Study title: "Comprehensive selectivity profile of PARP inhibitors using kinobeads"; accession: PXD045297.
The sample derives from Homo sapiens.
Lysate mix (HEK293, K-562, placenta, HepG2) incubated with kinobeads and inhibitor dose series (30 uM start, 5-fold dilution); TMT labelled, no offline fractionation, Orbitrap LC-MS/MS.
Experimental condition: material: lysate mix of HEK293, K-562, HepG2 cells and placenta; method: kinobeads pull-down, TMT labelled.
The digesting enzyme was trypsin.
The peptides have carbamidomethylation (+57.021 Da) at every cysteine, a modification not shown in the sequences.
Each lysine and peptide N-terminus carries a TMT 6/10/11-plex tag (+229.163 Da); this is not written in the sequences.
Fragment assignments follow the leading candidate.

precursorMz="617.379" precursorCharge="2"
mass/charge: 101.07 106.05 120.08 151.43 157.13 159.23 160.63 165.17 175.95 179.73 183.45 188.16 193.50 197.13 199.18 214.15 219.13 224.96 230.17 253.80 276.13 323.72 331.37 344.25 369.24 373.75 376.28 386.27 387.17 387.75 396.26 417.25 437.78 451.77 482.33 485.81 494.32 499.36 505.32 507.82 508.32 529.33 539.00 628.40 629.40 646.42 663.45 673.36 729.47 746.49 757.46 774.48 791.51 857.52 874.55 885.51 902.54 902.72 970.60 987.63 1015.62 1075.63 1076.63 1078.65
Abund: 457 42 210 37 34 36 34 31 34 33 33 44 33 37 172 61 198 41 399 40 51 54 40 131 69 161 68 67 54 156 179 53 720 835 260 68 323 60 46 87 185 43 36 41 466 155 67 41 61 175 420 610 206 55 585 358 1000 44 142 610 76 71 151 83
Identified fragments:
106.05	y1 +S
219.13	y2 +L
386.27	b1 +R
499.36	b2 +L
646.42	b3 +F
774.48	b4 +Q
387.75	b4^2
902.54	b5 +Q
451.77	b5^2
1015.62	b6 +I
508.32	b6^2
482.33	b2-NH3
629.40	b3-NH3
757.46	b4-NH3
885.51	b5-NH3
746.49	a4
874.55	a5
987.63	a6
276.13	int(FQ)
101.07	Q immonium
120.08	F immonium
230.17	whole tag
First choice: RLFQQILS (99%)
PTMs: only the fixed ones
Chemical formula: C54[13C]4H97N14[15N]O14
Calculated mass: 1232.7444 Da
Bond coverage: 7 of 7
Neutral mass: 1232.743 Da
Specificity: one end was not made by the enzyme
Residues the ladder does not order: none